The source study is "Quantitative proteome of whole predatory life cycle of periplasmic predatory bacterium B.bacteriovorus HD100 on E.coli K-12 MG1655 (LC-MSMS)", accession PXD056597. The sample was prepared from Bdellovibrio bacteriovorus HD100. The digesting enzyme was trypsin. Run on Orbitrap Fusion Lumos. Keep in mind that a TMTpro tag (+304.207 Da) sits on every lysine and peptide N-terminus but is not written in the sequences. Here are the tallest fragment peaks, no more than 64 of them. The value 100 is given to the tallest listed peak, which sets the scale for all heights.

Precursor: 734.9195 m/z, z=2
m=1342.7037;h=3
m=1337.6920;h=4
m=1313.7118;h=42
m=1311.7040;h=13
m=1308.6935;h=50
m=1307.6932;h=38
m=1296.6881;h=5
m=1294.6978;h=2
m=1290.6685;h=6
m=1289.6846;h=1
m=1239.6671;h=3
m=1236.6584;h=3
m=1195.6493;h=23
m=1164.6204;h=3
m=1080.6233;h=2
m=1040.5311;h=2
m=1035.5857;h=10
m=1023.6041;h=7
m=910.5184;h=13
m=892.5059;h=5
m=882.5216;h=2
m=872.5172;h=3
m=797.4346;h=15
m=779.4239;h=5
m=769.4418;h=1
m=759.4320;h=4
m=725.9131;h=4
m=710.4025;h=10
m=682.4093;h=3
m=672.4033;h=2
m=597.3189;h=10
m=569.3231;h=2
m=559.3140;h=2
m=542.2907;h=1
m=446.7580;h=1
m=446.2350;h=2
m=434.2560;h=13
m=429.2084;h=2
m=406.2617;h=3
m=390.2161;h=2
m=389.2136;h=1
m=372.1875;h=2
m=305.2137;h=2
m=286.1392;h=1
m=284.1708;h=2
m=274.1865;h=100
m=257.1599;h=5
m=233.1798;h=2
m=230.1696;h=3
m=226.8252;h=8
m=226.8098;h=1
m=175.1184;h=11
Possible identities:
1) EYLSLIGDVR [0.99]
PTMs: only the fixed ones; Formula: C60[13C]7H110N14[15N]2O20; Error: -0.9 ppm; Matched intensity: 58%; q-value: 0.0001
Labelled peaks: y2 (274.1865); b8 (1195.6493); b4 (797.4346); b5 (910.5184); b1 (434.2560); y1 (175.1184); b2 (597.3189); y9 (1035.5857); b3 (710.4025); b6 (1023.6041); b4-H2O (779.4239); b5-H2O (892.5059); y2-NH3 (257.1599); y7 (759.4320); prec-H2O++ (725.9131); y8 (872.5172); a3 (682.4093); a1 (406.2617); a5 (882.5216); y4 (446.2350); a2 (569.3231); y6 (672.4033); y4-NH3 (429.2084); y5 (559.3140); tag ion (305.2137); y3-NH3 (372.1875); b7 (1080.6233); y3 (389.2136); y5-NH3 (542.2907); internal IGD (286.1392); a4 (769.4418)